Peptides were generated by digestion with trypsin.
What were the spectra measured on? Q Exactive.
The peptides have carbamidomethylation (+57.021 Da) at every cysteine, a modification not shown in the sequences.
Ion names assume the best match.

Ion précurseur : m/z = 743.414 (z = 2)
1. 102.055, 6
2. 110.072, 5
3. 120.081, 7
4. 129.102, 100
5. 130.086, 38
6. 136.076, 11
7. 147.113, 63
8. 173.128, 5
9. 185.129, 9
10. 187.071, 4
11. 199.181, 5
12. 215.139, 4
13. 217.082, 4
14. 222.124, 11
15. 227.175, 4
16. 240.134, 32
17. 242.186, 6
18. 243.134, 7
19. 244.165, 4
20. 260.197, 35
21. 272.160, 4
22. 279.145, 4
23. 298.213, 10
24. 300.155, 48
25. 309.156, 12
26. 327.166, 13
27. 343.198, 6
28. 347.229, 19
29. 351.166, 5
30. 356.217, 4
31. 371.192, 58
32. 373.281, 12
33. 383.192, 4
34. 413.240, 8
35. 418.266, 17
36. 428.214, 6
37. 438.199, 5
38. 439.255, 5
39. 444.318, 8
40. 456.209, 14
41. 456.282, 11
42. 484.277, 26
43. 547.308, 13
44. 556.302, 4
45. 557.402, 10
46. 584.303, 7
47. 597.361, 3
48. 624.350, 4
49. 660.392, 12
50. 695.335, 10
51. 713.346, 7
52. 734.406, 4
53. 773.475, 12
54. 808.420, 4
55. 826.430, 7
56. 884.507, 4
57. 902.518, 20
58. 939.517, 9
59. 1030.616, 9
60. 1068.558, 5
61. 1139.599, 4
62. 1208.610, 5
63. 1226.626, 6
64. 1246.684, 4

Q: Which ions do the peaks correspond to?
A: 147.113 is y1 +K | 260.197 is y2 +L | 347.229 is y3 +S | 418.266 is y4 +A | 547.308 is y5 +E | 660.392 is y6 +L | 773.475 is y7 +L | 902.518 is y8 +E | 1030.616 is y9 +K | 1246.684 is y11 +SE | 240.134 is b2 +[-17.0265]-QK | 327.166 is b3 +S | 456.209 is b4 +E | 584.303 is b5 +K | 713.346 is b6 +E | 826.430 is b7 +L | 939.517 is b8 +L | 1068.558 is b9 +E | 1139.599 is b10 +A | 1226.626 is b11 +S | 129.102 is y1-H2O | 130.086 is y1-NH3 | 242.186 is y2-H2O | 884.507 is y8-H2O | 222.124 is b2-H2O | 309.156 is b3-H2O | 438.199 is b4-H2O | 695.335 is b6-H2O | 808.420 is b7-H2O | 1208.610 is b11-H2O | 428.214 is a4 | 734.406 is precursor-H2O^2+ | 199.181 is internal-LL-CO | 215.139 is internal-EL-CO | 217.082 is internal-SE | 227.175 is internal-LL | 243.134 is internal-EL | 272.160 is internal-ASL | 356.217 is internal-ELL | 102.055 is immonium E

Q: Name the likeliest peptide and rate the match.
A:
1. [-17.0265]-QKSEKELLEASLK (99%)

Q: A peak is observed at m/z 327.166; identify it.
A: m/z 327.166 represents b3, namely the first 3 residues (QKS), charge 1+.

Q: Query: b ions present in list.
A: b2, b3, b4, b5, b6, b7, b8, b9, b10 and b11.

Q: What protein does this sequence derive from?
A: Carboxylic ester hydrolase (LOC100050685, A0A9L0SFT5), residues 288 to 300.

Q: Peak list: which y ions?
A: y1, y2, y3, y4, y5, y6, y7, y8, y9 and y11.